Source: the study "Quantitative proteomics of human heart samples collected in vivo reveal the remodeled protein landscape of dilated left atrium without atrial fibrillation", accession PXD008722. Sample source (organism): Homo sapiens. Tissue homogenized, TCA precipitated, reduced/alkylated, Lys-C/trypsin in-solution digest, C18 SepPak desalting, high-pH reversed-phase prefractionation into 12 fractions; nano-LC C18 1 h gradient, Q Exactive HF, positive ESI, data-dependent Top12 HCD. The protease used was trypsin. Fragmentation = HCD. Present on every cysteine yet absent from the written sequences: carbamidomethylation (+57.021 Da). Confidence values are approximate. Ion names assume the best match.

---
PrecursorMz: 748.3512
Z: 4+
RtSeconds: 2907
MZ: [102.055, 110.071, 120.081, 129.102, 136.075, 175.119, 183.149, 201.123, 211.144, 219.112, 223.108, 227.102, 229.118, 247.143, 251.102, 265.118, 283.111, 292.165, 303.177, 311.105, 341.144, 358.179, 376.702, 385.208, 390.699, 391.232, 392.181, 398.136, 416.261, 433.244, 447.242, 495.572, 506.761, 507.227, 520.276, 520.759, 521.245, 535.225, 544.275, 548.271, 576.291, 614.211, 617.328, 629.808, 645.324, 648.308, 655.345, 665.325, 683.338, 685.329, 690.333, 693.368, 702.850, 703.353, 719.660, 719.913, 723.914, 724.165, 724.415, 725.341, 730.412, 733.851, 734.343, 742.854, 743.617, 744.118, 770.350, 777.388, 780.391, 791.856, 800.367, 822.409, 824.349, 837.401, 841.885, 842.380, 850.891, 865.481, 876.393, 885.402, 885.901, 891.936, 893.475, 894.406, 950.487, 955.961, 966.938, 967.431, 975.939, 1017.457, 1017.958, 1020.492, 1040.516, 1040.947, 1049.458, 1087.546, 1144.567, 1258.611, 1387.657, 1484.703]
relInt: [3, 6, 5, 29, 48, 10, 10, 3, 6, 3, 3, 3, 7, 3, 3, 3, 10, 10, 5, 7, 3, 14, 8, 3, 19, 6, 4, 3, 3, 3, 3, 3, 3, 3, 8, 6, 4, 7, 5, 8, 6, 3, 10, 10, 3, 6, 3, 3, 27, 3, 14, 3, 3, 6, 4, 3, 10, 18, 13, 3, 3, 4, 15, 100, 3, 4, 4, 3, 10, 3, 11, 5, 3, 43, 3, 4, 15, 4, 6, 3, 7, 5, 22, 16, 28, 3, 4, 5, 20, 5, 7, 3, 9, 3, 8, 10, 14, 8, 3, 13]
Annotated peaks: 175.119 -> y1 +R, 303.177 -> y2 +Q, 416.261 -> y3 +I, 576.291 -> y4 +C, 690.333 -> y5 +N, 837.401 -> y6 +F, 950.487 -> y7 +I, 1087.546 -> y8 +H, 544.275 -> y8(2+), 1144.567 -> y9 +G, 1258.611 -> y10 +N, 629.808 -> y10(2+), 1387.657 -> y11 +E, 1484.703 -> y12 +P, 742.854 -> y12(2+), 495.572 -> y12(3+), 800.367 -> y13(2+) +D, 850.891 -> y14(2+) +T, 894.406 -> y15(2+) +S, 975.939 -> y16(2+) +Y, 1049.458 -> y17(2+) +M(+15.99), 292.165 -> b2 +YK, 391.232 -> b3 +V, 520.276 -> b4 +E, 683.338 -> b5 +Y, 780.391 -> b6 +P, 390.699 -> b6(2+), 893.475 -> b7 +I, 447.242 -> b7(2+), 1040.516 -> b8 +M(+15.99), 520.759 -> b8(2+), 685.329 -> y11-18(2+), 733.851 -> y12-18(2+), 734.343 -> y12-17(2+), 791.856 -> y13-17(2+), 841.885 -> y14-18(2+), 842.380 -> y14-17(2+), 885.402 -> y15-18(2+), 885.901 -> y15-17(2+), 966.938 -> y16-18(2+), 967.431 -> y16-17(2+), 1017.457 -> y17-64(2+), 1040.947 -> y17-17(2+), 665.325 -> b5-18, 655.345 -> a5, 865.481 -> a7, 183.149 -> int(PI-28), 201.123 -> int(VE-28), 211.144 -> int(PI), 223.108 -> int(YS-28), 227.102 -> int(PE), 229.118 -> int(VE), 251.102 -> int(YS), 283.111 -> int(M(+15.99)Y-28), 311.105 -> int(M(+15.99)Y), 341.144 -> int(PEN), 358.179 -> int(PIM(+15.99)), 392.181 -> int(VEY), 398.136 -> int(M(+15.99)YS), 521.245 -> int(YPIM(+15.99)), 535.225 -> int(PENGH), 648.308 -> int(PENGHI), 102.055 -> immonium E, 110.071 -> immonium H, 120.081 -> immonium F, 136.075 -> immonium Y, 1017.958 -> y17-64(2+)+i
Proposed peptide: YKVEYPIM(+15.99)YSTDPENGHIFNCIQR
ID confidence: 99%
PTMs: oxidation on M8; Chemical formula: C133H196N34O41S2; Error: +0.6 ppm; Share of listed intensity explained: 79%; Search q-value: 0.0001; From protein: Glutathione S-transferase 3, mitochondrial (MGST3, O14880)